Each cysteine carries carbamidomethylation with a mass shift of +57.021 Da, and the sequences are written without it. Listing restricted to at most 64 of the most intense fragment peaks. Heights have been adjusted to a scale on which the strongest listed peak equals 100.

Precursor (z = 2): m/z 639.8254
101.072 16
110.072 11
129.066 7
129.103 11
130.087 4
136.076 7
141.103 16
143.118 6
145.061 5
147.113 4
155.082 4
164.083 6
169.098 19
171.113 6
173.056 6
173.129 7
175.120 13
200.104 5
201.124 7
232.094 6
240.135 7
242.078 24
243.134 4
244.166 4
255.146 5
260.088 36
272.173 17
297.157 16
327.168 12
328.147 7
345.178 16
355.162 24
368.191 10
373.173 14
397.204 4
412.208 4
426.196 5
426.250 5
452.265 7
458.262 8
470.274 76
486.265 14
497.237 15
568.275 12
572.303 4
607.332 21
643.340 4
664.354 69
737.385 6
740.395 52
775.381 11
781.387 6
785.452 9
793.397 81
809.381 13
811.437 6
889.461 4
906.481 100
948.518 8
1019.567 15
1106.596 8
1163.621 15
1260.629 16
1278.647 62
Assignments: y1 +R = 175.120 | y2 +P = 272.173 | y4 +PT = 470.274 | y5 +H = 607.332 | y6 +G = 664.354 | y7 +E = 793.397 | y7 2+ = 397.204 | y8 +L = 906.481 | y9 +L = 1019.567 | y10 +S = 1106.596 | y11 +G = 1163.621 | b2 +N[+0.9840]G = 173.056 | b3 +S = 260.088 | b4 +L = 373.173 | b8 = 809.381 | y2-NH3 = 255.146 | y4-H2O = 452.265 | y7-H2O = 775.381 | y8-NH3 = 889.461 | b3-H2O = 242.078 | b4-H2O = 355.162 | a2 = 145.061 | a3 = 232.094 | a4 = 345.178 | a8 = 781.387 | precursor = 1278.647 | int SL-CO = 173.129 | int SL = 201.124 | int LE = 243.134 | imm(H) = 110.072
Best candidate: N[+0.9840]GSLLEGHPTPR
Estimated probability: 99%
Modified residues: deamidation on N1
Mass error: -0.1 ppm
Matched intensity: 67%
Bonds covered: 10 of 11
Organism: Streptomyces rimosus
Stretches of unproven order: P9-T10

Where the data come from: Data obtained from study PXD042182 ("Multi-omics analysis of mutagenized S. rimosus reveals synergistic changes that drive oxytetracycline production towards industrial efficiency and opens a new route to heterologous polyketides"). Organism(s): Streptomyces rimosus subsp. rimosus. The sample: material: cells. The digesting enzyme was trypsin. Instrument = Q Exactive HF. Where isotope peaks gave a fragment's charge, it was converted to its singly charged m/z.